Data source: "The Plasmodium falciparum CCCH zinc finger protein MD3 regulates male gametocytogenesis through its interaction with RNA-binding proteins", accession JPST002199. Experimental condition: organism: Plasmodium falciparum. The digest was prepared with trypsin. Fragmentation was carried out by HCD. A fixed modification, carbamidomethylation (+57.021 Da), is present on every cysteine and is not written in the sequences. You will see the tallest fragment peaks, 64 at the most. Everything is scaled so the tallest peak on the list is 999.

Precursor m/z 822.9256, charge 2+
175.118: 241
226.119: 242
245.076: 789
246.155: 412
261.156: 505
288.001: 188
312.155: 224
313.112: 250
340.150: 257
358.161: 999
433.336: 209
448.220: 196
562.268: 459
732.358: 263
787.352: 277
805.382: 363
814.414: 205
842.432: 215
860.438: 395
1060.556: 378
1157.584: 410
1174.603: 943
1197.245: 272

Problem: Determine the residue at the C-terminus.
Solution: The residue is lysine (K).

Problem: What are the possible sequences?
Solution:
1. EDLINSLKNDELNK (prob. 0.99)

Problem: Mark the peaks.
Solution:
245.08  b2
261.16  y2
340.15  b3-H2O
358.16  b3
732.36  y6
814.41  p-NH3^2
842.43  y7-H2O
860.44  y7
1060.56  y9
1157.58  y10-NH3
1174.60  y10